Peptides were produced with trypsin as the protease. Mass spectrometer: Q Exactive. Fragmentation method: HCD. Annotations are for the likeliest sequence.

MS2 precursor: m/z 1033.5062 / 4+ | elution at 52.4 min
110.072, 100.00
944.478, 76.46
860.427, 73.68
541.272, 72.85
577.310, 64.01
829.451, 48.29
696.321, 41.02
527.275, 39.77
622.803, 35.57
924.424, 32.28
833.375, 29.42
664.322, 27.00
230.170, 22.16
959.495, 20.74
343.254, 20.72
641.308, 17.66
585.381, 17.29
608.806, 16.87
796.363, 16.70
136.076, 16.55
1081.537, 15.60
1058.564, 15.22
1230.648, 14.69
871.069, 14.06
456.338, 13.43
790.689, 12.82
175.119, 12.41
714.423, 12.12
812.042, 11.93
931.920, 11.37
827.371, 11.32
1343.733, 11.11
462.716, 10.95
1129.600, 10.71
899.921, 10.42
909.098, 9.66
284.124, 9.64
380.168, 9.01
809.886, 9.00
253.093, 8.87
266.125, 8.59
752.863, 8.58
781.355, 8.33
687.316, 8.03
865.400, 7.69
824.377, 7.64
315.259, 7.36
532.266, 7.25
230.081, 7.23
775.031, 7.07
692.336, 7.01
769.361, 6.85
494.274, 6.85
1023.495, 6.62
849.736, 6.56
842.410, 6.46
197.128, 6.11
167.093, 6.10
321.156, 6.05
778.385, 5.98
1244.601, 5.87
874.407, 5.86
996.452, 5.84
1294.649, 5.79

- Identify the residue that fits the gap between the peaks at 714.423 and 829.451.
  The gap amounts to 115.028; the matching residue is aspartate (D) at residue mass 115.027.

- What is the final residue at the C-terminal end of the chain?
  That is arginine (R).

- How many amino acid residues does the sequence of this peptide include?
  Peptide length = 34 residues.

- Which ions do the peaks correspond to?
  immonium H at 110.072; immonium Y at 136.076; y1 at 175.119; VP internal at 197.128; cleaved tag at 230.170; DH internal at 253.093; HQ internal at 266.125; PAD internal at 284.124; a1 at 315.259; y5(2+) at 321.156; b1 at 343.254; QGGH internal at 380.168; b2 at 456.338; y8(2+) at 462.716; y4 at 494.274; b7-18(2+) at 532.266; b7(2+) at 541.272; y5-64 at 577.310; b3 at 585.381; b8(2+) at 622.803; y5 at 641.308; b9-18(2+) at 687.316; y6-64 at 692.336; b9(2+) at 696.321; b4 at 714.423; b10(2+) at 752.863; b18(3+) at 790.689; b11(2+) at 809.886; y7 at 827.371; b5 at 829.451; b19(3+) at 833.375; y8-64 at 860.427; b12-18(2+) at 865.400; b20(3+) at 871.069; b12(2+) at 874.407; y8 at 924.424; b13(2+) at 931.920; b6 at 944.478; y9-64 at 959.495; y9 at 1023.495; y10-64 at 1058.564; b7 at 1081.537; y11-64 at 1129.600; y12-64 at 1230.648; b8 at 1244.601; y12 at 1294.649; y13-64 at 1343.733

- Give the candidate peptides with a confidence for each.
  (+229.16)-LLEEDDHYM(+15.99)INEDQQGGHQLIITAVVPADM(+15.99)GVYR
Confidence: 0.99
Alternative assignments: nothing close

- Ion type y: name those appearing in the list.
  y1, y4, y5, y7, y8, y9 and y12.

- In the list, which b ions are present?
  b1, b2, b3, b4, b5, b6, b7, b8, b9, b10, b11, b12, b13, b18, b19 and b20.

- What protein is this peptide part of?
  Obscurin (Obscn, A2AAJ9), residues 6116 to 6149.